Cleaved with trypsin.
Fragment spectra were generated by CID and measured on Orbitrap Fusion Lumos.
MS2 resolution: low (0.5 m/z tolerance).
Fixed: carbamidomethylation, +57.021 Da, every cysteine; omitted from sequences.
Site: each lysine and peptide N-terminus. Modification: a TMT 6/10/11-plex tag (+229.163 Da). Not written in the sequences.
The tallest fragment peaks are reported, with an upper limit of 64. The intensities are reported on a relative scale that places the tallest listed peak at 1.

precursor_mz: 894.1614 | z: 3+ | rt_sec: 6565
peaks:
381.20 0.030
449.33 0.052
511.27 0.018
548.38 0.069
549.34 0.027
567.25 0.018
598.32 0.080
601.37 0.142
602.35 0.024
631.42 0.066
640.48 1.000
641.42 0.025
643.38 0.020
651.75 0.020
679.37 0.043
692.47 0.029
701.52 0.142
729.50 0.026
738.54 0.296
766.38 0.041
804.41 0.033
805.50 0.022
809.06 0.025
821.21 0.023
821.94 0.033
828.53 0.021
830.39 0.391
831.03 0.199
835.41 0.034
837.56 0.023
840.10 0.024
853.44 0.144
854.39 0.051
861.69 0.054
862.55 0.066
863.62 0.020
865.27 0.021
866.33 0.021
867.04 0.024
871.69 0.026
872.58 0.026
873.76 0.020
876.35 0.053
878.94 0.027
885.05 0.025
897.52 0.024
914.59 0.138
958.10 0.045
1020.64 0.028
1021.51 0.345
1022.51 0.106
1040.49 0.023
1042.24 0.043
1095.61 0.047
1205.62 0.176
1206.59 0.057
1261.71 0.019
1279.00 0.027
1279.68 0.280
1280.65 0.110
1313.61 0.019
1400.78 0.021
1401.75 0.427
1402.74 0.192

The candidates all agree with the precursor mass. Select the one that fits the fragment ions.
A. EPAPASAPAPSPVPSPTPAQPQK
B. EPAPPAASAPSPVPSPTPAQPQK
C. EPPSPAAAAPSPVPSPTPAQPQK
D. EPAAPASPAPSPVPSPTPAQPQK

EPAAPASPAPSPVPSPTPAQPQK, listed as D.

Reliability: 99%
Peak identities:
y6²⁺ 449.33
y8²⁺ 548.38
b4 598.32
y3 601.37
y3 M+1 602.35
y10²⁺ 640.48
b13²⁺ 701.52
y12²⁺ 738.54
b6 766.38
y14²⁺ 830.39
b7-H2O 835.41
b7 853.44
b7 M+1 854.39
y6 897.52
y16²⁺ 914.59
y17²⁺ 958.10
b9 1021.51
b9 M+1 1022.51
b20²⁺ 1040.49
y19²⁺ 1042.24
y8 1095.61
b11 1205.62
b11 M+1 1206.59
y10 1279.68
y10 M+1 1280.65
b13 1401.75
b13 M+1 1402.74